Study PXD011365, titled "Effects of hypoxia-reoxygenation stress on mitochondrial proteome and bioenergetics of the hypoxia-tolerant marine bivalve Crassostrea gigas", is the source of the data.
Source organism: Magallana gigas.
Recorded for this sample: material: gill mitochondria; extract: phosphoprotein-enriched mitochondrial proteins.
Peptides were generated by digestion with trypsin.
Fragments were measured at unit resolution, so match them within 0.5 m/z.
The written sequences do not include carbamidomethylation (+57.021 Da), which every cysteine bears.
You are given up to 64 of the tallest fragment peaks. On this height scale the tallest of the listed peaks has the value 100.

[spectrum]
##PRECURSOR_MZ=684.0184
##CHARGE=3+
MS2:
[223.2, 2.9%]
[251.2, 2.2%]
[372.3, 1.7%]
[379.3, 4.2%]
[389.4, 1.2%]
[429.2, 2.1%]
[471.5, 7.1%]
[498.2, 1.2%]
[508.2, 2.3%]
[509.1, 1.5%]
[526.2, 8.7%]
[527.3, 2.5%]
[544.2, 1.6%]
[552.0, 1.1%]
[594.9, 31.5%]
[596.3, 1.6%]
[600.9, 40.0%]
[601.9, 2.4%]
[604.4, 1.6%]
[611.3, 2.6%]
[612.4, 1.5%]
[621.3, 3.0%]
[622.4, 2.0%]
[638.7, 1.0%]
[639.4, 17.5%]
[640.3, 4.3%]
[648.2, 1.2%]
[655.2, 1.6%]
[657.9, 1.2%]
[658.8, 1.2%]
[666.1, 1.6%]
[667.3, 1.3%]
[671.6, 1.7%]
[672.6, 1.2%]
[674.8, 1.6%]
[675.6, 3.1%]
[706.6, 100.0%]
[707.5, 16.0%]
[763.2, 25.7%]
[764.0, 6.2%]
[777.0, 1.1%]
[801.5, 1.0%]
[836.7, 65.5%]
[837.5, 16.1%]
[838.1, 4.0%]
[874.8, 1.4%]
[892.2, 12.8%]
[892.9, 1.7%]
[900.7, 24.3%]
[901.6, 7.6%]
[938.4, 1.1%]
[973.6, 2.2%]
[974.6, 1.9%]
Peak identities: a2 (223.2) | b2 (251.2) | b3 (379.3) | y12^3+ (471.5) | b4-H2O (508.2) | b4 (526.2) | b4 13C (527.3) | y15-H2O^3+ (594.9) | b5-H2O (621.3) | b5 (639.4) | b5 13C (640.3) | y12^2+ (706.6) | y13^2+ (763.2) | y14^2+ (836.7) | y15^2+ (900.7)
Proposed peptides:
  SYQFIPDLLPTFQTSHR | almost certain
PTMs: none | Elemental formula: C95H140N24O27 | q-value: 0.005 | Protein match: Uncharacterized protein (A0A8W8IGH8) | Position in protein: 486-502 | Species: Magallana gigas | Neutral mass: 2049.033 Da | Order taken from the database: S1-Y2, P6-R17